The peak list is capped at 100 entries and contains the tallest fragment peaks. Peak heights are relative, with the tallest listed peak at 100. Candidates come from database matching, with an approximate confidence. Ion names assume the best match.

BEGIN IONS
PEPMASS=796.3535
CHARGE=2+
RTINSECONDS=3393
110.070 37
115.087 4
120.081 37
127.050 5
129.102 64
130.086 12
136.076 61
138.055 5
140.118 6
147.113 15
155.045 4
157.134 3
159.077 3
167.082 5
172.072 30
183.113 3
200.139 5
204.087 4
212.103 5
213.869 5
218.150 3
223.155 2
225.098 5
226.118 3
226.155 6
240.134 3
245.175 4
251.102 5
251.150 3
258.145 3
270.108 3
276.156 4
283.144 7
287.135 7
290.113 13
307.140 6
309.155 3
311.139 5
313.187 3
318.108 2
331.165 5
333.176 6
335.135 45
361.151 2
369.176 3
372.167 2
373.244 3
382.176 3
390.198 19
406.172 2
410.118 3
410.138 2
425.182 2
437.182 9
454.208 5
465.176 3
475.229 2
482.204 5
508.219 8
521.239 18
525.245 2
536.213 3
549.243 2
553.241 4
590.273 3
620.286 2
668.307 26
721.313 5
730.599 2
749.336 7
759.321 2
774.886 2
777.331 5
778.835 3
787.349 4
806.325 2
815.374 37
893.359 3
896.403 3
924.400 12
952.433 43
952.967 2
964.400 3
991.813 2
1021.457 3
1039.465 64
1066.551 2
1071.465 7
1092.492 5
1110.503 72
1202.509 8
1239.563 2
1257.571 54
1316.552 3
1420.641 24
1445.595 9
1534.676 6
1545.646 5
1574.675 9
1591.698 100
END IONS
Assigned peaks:
110.07 → imm H
120.08 → imm F
129.10 → y1-H2O
130.09 → y1-NH3
136.08 → imm Y
147.11 → y1
155.05 → b2-NH3
159.08 → int AS
172.07 → b2
225.10 → int SH
258.15 → y2-H2O
276.16 → y2
283.14 → int YF-CO
307.14 → a3
311.14 → int YF
318.11 → b3-NH3
333.18 → y3
335.14 → b3
372.17 → int SHF
382.18 → int YFA
390.20 → y4
425.18 → int NYF
454.21 → a4
465.18 → b4-NH3
482.20 → b4
521.24 → y5
525.25 → a5
536.21 → b5-NH3
553.24 → b5
620.29 → y11-H2O++
668.31 → y6
749.34 → a7
759.32 → b7-H2O
777.33 → b7
787.35 → precursor-H2O++
815.37 → y7
896.40 → a8
924.40 → b8
952.43 → y8
1021.46 → y9-H2O
1039.47 → y9
1071.47 → b9
1092.49 → y10-H2O
1110.50 → y10
1202.51 → b10
1239.56 → y11-H2O
1257.57 → y11
1316.55 → b12
1420.64 → y12
1445.60 → b13
1534.68 → y13
1591.70 → precursor
Proposed peptide: GNYFASHFFMGGEK
Match confidence: secure
Modifications: none
Formula: C74H98N18O20S
Error: -0.1 ppm
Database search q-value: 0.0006
Source protein: E3 ubiquitin-protein ligase MGRN1 (MGRN1, O60291)
Organism: Homo sapiens
Precursor neutral mass: 1590.692 Da
Order not shown by the fragments: none

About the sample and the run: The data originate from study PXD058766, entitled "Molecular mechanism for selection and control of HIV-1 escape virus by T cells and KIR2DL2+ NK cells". Species in the dataset: Homo sapiens and Human immunodeficiency virus 1. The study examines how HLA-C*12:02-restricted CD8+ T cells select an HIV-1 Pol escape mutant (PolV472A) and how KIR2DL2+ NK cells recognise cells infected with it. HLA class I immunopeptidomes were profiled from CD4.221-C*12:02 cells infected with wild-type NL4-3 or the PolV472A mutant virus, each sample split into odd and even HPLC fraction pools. Sample details: strain: CD4.221-C*12:02; material: B lymphoblastoid cells; treatment: HIV-1 NL4-3 PolV472A infection; genotype: virus Pol V472A mutant; time: 3 days post infection; extract: HLA class I peptides (W6/32 immunoprecipitation); fraction: even fraction pool. Peptides analyzed as is, no protease digest. The mass spectrometer was Q Exactive HF.